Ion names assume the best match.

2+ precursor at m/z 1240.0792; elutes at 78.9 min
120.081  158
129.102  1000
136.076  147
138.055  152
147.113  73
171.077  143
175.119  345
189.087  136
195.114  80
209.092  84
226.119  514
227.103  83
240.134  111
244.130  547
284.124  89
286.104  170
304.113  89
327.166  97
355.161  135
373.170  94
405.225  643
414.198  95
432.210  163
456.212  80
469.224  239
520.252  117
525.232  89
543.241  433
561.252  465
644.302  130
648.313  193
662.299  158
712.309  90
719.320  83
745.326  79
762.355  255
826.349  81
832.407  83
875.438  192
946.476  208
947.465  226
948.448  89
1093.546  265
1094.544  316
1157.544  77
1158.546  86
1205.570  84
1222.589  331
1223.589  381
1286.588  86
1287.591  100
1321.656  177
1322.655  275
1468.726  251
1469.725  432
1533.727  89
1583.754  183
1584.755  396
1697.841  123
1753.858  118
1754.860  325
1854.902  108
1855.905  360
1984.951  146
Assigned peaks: 175.12 is y1 | 469.22 is y3 | 712.31 is y6 | 826.35 is y7 | 1157.54 is y10 | 1286.59 is y11 | 189.09 is b2 | 304.11 is b3 | 432.21 is b4 | 561.25 is b5 | 662.30 is b6 | 719.32 is b7 | 832.41 is b8 | 948.45 is b18^2 | 405.23 is y3-64 | 520.25 is y4-64 | 648.31 is y6-64 | 875.44 is y8-64 | 946.48 is y9-64 | 1093.55 is y10-64 | 1222.59 is y11-64 | 1321.66 is y12-64 | 1468.73 is y13-64 | 1583.75 is y14-64 | 1753.86 is y16-64 | 1854.90 is y17-64 | 171.08 is b2-18 | 286.10 is b3-18 | 414.20 is b4-18 | 543.24 is b5-18 | 762.36 is b14-17^2 | 355.16 is internal-DKE-18 | 373.17 is internal-DKE | 120.08 is imm(F) | 1094.54 is y10-64 13C | 1158.55 is y10 13C | 1223.59 is y11-64 13C | 1287.59 is y11 13C | 1322.66 is y12-64 13C | 1469.73 is y13-64 13C
Ranked matches:
1) STDKETGLDFVEFALNGADFM(+15.99)R | 99%
Modified residues: oxidation on M21
Elemental formula: C108H163N27O38S
Monoisotopic mass: 2478.1373 Da
Backbone bonds with an ion: 14 of 21
Protein match: Conserved domain protein (TDE_1664, Q73M46)
Position in protein: 55-76
Organism: Treponema denticola
Neutral mass: 2478.144 Da

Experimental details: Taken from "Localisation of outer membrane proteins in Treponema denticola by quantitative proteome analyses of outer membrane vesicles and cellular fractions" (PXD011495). The sample was prepared from Treponema denticola ATCC 35405. The sample: strain: ATCC 35405. The protease here was trypsin. Instrument and fragmentation method: Q Exactive, HCD.